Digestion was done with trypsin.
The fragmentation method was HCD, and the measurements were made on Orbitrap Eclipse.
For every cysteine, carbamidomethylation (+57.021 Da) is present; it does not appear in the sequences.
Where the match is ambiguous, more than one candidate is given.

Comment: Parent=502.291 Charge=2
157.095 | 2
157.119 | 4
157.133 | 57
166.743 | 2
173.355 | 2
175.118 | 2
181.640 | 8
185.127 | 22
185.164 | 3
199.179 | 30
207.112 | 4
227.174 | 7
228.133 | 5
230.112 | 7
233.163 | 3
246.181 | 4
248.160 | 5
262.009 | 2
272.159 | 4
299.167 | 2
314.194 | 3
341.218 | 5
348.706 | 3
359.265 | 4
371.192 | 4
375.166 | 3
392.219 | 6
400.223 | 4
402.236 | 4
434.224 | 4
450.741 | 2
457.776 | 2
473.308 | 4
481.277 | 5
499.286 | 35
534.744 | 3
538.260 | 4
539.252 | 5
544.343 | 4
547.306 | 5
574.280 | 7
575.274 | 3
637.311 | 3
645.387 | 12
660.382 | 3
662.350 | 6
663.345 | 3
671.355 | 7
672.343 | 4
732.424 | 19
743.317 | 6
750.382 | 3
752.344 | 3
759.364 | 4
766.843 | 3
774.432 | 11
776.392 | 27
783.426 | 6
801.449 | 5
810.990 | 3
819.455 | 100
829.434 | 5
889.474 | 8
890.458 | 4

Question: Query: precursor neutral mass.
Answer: 1002.567 Da, the result of (m/z minus 1.00728) times 2.

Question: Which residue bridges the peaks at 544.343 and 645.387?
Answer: Spacing 101.044 -> threonine (T), residue mass 101.048.

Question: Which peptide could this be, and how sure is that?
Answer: ALSSTANLVK, 0.99

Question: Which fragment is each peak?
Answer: 246.181 is y2 +VK; 359.265 is y3 +L; 473.308 is y4 +N; 544.343 is y5 +A; 645.387 is y6 +T; 732.424 is y7 +S; 819.455 is y8 +S; 185.127 is b2 +AL; 272.159 is b3 +S; 314.194 is y6-H2O++; 801.449 is y8-H2O; 157.133 is a2; 228.133 is internal-NL

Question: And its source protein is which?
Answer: Vacuolar amino acid transporter 7 (AVT7, P40501), residues 7 to 16.